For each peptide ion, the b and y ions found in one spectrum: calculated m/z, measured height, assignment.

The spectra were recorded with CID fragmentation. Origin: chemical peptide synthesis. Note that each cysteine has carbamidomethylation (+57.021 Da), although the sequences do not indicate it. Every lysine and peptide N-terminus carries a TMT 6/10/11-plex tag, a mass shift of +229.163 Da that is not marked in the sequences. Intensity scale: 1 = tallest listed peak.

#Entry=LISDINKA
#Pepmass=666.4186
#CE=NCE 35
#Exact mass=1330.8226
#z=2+
m/z:343.254, I:0.370, assignment:b1
m/z:395.237, I:0.020, assignment:y5(2+)
m/z:447.313, I:0.090, assignment:y2
m/z:456.338, I:0.230, assignment:b2
m/z:543.370, I:0.150, assignment:b3
m/z:561.356, I:0.200, assignment:y3
m/z:621.895, I:1.000, assignment:b7(2+)
m/z:674.440, I:0.530, assignment:y4
m/z:771.481, I:0.100, assignment:b5
m/z:789.467, I:0.140, assignment:y5
m/z:876.499, I:0.450, assignment:y6
m/z:885.524, I:0.070, assignment:b6
m/z:989.583, I:0.420, assignment:y7
END

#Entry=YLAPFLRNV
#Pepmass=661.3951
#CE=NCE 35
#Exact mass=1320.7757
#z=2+
m/z:232.129, I:0.021, assignment:y2
m/z:373.221, I:0.021, assignment:y6(2+)
m/z:388.230, I:0.043, assignment:y3
m/z:393.234, I:0.452, assignment:b1
m/z:408.740, I:0.021, assignment:y7(2+)
m/z:465.282, I:0.021, assignment:y8(2+)
m/z:501.314, I:0.065, assignment:y4
m/z:506.318, I:0.516, assignment:b2
m/z:545.834, I:0.925, assignment:b7(2+)
m/z:577.355, I:0.785, assignment:b3
m/z:602.856, I:1.000, assignment:b8(2+)
m/z:648.383, I:0.043, assignment:y5
m/z:674.407, I:0.043, assignment:b4
m/z:745.436, I:0.656, assignment:y6
m/z:816.473, I:0.484, assignment:y7
m/z:821.476, I:0.344, assignment:b5
m/z:929.557, I:0.602, assignment:y8
m/z:934.560, I:0.204, assignment:b6
m/z:1090.661, I:0.011, assignment:b7
END

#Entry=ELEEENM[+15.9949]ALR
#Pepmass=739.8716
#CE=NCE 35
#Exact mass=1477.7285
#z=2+
m/z:288.203, I:0.040, assignment:y2
m/z:359.240, I:0.700, assignment:y3
m/z:472.297, I:0.360, assignment:b2
m/z:506.276, I:0.040, assignment:y4
m/z:601.339, I:1.000, assignment:b3
m/z:620.318, I:0.520, assignment:y5
m/z:730.382, I:0.920, assignment:b4
m/z:749.361, I:0.180, assignment:y6
m/z:859.425, I:0.980, assignment:b5
m/z:878.404, I:0.430, assignment:y7
m/z:973.468, I:0.250, assignment:b6
m/z:1007.446, I:0.210, assignment:y8
m/z:1120.503, I:0.400, assignment:b7
m/z:1191.540, I:0.170, assignment:b8
m/z:1304.624, I:0.280, assignment:b9
END

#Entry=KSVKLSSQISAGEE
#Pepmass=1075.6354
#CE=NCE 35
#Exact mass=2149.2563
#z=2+
m/z:587.428, I:0.090, assignment:b1
m/z:605.278, I:0.010, assignment:y6
m/z:674.460, I:0.050, assignment:b2
m/z:709.471, I:0.120, assignment:b7(2+)
m/z:773.529, I:1.000, assignment:b3
m/z:830.042, I:0.710, assignment:b9(2+)
m/z:873.558, I:0.530, assignment:b10(2+)
m/z:909.077, I:0.310, assignment:b11(2+)
m/z:937.588, I:0.210, assignment:b12(2+)
m/z:1002.109, I:0.570, assignment:b13(2+)
m/z:1020.484, I:0.020, assignment:y10
m/z:1130.786, I:0.090, assignment:b4
m/z:1243.870, I:0.090, assignment:b5
m/z:1330.903, I:0.050, assignment:b6
m/z:1377.742, I:0.050, assignment:y11
m/z:1417.935, I:0.030, assignment:b7
m/z:1476.811, I:0.030, assignment:y12
m/z:1545.993, I:0.050, assignment:b8
m/z:1563.843, I:0.080, assignment:y13
m/z:1659.077, I:0.030, assignment:b9
END

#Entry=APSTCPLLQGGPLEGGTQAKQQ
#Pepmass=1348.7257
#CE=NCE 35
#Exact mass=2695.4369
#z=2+
m/z:485.292, I:0.020, assignment:b3
m/z:586.340, I:0.040, assignment:b4
m/z:632.393, I:0.060, assignment:y3
m/z:703.430, I:0.080, assignment:y4
m/z:746.370, I:0.140, assignment:b5
m/z:814.434, I:0.010, assignment:y14(2+)
m/z:831.489, I:0.030, assignment:y5
m/z:843.423, I:0.030, assignment:b6
m/z:870.976, I:0.010, assignment:y15(2+)
m/z:927.518, I:0.030, assignment:y16(2+)
m/z:932.536, I:0.050, assignment:y6
m/z:956.507, I:0.170, assignment:b7
m/z:976.044, I:0.060, assignment:y17(2+)
m/z:989.558, I:0.110, assignment:y7
m/z:1046.579, I:0.390, assignment:y8
m/z:1056.059, I:0.030, assignment:y18(2+)
m/z:1069.591, I:0.340, assignment:b8
m/z:1106.583, I:0.040, assignment:y19(2+)
m/z:1150.099, I:0.010, assignment:y20(2+)
m/z:1175.622, I:0.130, assignment:y9
m/z:1197.650, I:0.470, assignment:b9
m/z:1198.626, I:1.000, assignment:y21(2+)
m/z:1211.662, I:0.350, assignment:b20(2+)
m/z:1254.671, I:0.130, assignment:b10
m/z:1275.691, I:0.530, assignment:b21(2+)
m/z:1288.706, I:0.050, assignment:y10
m/z:1311.693, I:0.210, assignment:b11
m/z:1385.759, I:0.220, assignment:y11
m/z:1408.746, I:0.010, assignment:b12
m/z:1442.780, I:0.180, assignment:y12
m/z:1499.802, I:0.590, assignment:y13
m/z:1521.830, I:0.090, assignment:b13
m/z:1627.860, I:0.210, assignment:y14
m/z:1650.872, I:0.360, assignment:b14
m/z:1707.894, I:0.040, assignment:b15
m/z:1740.944, I:0.190, assignment:y15
m/z:1764.915, I:0.050, assignment:b16
m/z:1854.028, I:0.020, assignment:y16
m/z:1865.963, I:0.030, assignment:b17
m/z:1951.081, I:0.240, assignment:y17
m/z:1994.021, I:0.050, assignment:b18
END

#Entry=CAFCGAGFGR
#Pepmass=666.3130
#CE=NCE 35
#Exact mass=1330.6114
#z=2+
m/z:232.140, I:0.060, assignment:y2
m/z:254.137, I:0.060, assignment:y5(2+)
m/z:282.648, I:0.020, assignment:y6(2+)
m/z:362.663, I:0.440, assignment:y7(2+)
m/z:379.209, I:0.060, assignment:y3
m/z:390.201, I:0.660, assignment:b1
m/z:436.230, I:0.210, assignment:y4
m/z:461.238, I:0.570, assignment:b2
m/z:471.716, I:0.160, assignment:y9(2+)
m/z:507.267, I:0.160, assignment:y5
m/z:564.289, I:0.530, assignment:y6
m/z:608.306, I:0.870, assignment:b3
m/z:724.320, I:0.680, assignment:y7
m/z:768.337, I:0.550, assignment:b4
m/z:825.359, I:0.720, assignment:b5
m/z:871.388, I:0.910, assignment:y8
m/z:896.396, I:0.860, assignment:b6
m/z:942.425, I:1.000, assignment:y9
m/z:953.417, I:0.930, assignment:b7
m/z:1100.485, I:0.570, assignment:b8
m/z:1157.507, I:0.640, assignment:b9
END

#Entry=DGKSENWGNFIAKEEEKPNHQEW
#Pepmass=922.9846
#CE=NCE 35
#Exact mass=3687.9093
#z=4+
m/z:345.197, I:0.050, assignment:b1
m/z:423.758, I:0.010, assignment:b4(2+)
m/z:488.279, I:0.070, assignment:b5(2+)
m/z:545.301, I:0.050, assignment:b6(2+)
m/z:584.309, I:0.010, assignment:y7(2+)
m/z:599.257, I:0.030, assignment:y4
m/z:638.340, I:0.050, assignment:b7(2+)
m/z:648.830, I:0.010, assignment:y8(2+)
m/z:666.851, I:0.030, assignment:b8(2+)
m/z:712.400, I:0.050, assignment:b13(3+)
m/z:713.300, I:0.020, assignment:y5
m/z:723.872, I:0.080, assignment:b9(2+)
m/z:755.414, I:0.080, assignment:b14(3+)
m/z:759.477, I:0.010, assignment:b3
m/z:777.873, I:0.010, assignment:y10(2+)
m/z:786.415, I:0.010, assignment:y15(3+)
m/z:797.407, I:0.130, assignment:b10(2+)
m/z:798.428, I:0.080, assignment:b15(3+)
m/z:805.422, I:0.010, assignment:y16(3+)
m/z:810.353, I:0.100, assignment:y6
m/z:841.443, I:0.070, assignment:b16(3+)
m/z:846.509, I:0.030, assignment:b4
m/z:853.949, I:0.070, assignment:b11(2+)
m/z:867.448, I:0.070, assignment:y17(3+)
m/z:889.467, I:0.040, assignment:b12(2+)
m/z:948.477, I:0.010, assignment:y19(3+)
m/z:956.502, I:0.040, assignment:y11(2+)
m/z:960.529, I:0.540, assignment:b17(3+)
m/z:975.551, I:0.020, assignment:b5
m/z:992.020, I:0.080, assignment:y12(2+)
m/z:992.879, I:0.020, assignment:b18(3+)
m/z:1030.894, I:0.180, assignment:b19(3+)
m/z:1048.562, I:0.030, assignment:y13(2+)
m/z:1068.096, I:0.060, assignment:b13(2+)
m/z:1076.580, I:0.150, assignment:b20(3+)
m/z:1089.594, I:0.040, assignment:b6
m/z:1096.573, I:0.020, assignment:y21(3+)
m/z:1115.580, I:0.160, assignment:y22(3+)
m/z:1119.266, I:0.030, assignment:b21(3+)
m/z:1122.097, I:0.040, assignment:y14(2+)
m/z:1132.618, I:0.020, assignment:b14(2+)
m/z:1162.280, I:0.030, assignment:b22(3+)
m/z:1167.611, I:0.090, assignment:y7
m/z:1179.118, I:1.000, assignment:y15(2+)
m/z:1197.139, I:0.040, assignment:b15(2+)
m/z:1207.629, I:0.040, assignment:y16(2+)
m/z:1261.660, I:0.040, assignment:b16(2+)
m/z:1296.653, I:0.040, assignment:y8
m/z:1300.669, I:0.040, assignment:y17(2+)
m/z:1357.690, I:0.050, assignment:y18(2+)
m/z:1425.696, I:0.020, assignment:y9
m/z:1465.727, I:0.010, assignment:y20(2+)
m/z:1554.739, I:0.010, assignment:y10
m/z:1593.806, I:0.010, assignment:b10
END